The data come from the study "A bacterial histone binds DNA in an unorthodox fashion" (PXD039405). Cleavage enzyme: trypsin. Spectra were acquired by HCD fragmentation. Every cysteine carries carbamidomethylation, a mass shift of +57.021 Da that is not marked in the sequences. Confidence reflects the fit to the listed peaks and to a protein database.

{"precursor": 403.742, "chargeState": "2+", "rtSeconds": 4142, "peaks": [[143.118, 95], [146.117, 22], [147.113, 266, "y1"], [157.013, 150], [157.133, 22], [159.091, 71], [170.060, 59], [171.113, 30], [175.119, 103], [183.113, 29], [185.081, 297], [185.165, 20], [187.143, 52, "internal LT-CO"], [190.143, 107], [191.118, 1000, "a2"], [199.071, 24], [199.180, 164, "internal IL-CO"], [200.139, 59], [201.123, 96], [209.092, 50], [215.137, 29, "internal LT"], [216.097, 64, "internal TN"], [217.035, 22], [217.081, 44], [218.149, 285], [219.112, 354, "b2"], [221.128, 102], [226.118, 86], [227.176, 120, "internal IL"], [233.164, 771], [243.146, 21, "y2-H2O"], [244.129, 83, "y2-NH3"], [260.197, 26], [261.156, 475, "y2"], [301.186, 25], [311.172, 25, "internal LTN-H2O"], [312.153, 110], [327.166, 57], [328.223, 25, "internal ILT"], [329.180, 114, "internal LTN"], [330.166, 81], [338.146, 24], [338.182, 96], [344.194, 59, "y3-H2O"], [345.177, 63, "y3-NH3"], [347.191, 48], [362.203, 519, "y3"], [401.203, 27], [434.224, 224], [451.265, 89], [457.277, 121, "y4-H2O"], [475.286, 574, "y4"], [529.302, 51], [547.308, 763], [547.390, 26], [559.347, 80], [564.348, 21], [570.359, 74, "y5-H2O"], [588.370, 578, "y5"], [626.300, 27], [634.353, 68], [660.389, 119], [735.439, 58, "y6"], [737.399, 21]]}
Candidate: AFILTNK (almost certain)
Molecular formula: C38H63N9O10; Calculated monoisotopic mass: 805.4698 Da; Explained intensity: 52%; Backbone bonds with an ion: 6 of 6; Observed mass: 805.469 Da; Order not shown by the fragments: none